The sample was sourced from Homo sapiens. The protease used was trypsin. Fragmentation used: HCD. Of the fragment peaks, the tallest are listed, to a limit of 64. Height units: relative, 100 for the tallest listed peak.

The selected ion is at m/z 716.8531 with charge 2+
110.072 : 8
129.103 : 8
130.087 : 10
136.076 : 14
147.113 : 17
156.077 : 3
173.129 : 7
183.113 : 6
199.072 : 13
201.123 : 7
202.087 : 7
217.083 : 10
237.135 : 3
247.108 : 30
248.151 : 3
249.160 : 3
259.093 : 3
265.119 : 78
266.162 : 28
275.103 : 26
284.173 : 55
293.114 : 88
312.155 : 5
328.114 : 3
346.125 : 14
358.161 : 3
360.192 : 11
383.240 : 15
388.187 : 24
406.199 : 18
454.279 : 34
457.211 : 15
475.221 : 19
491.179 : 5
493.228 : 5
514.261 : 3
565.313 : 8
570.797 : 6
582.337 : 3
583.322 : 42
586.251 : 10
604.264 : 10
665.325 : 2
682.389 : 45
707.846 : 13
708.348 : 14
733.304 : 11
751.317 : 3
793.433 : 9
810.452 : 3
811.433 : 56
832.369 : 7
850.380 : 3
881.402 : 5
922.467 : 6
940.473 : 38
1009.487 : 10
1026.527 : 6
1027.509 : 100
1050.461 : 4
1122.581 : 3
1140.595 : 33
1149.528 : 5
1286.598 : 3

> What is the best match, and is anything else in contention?
EYLSEEVQ(+0.98)AVHK
Assignment confidence: 99%

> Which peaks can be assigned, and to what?
147.113 y1, 284.173 y2, 383.240 y3, 454.279 y4, 583.322 y5, 682.389 y6, 811.433 y7, 940.473 y8, 1027.509 y9, 514.261 y9^2, 1140.595 y10, 570.797 y10^2, 293.114 b2, 406.199 b3, 493.228 b4, 751.317 b6, 850.380 b7, 1050.461 b9, 1149.528 b10, 1286.598 b11, 129.103 y1-18, 130.087 y1-17, 266.162 y2-18, 793.433 y7-18, 922.467 y8-18, 1009.487 y9-18, 1122.581 y10-18, 275.103 b2-18, 388.187 b3-18, 475.221 b4-18, 604.264 b5-18, 733.304 b6-18, 832.369 b7-18, 265.119 a2, 707.846 precursor-18^2, 708.348 precursor-17^2, 173.129 internal-LS-28, 183.113 internal-LS-18, 199.072 internal-SE-18, 201.123 internal-LS, 217.083 internal-SE, 237.135 internal-VH, 259.093 internal-EE, 328.114 internal-SEE-18, 346.125 internal-SEE, 358.161 internal-EEV, 110.072 immonium H, 136.076 immonium Y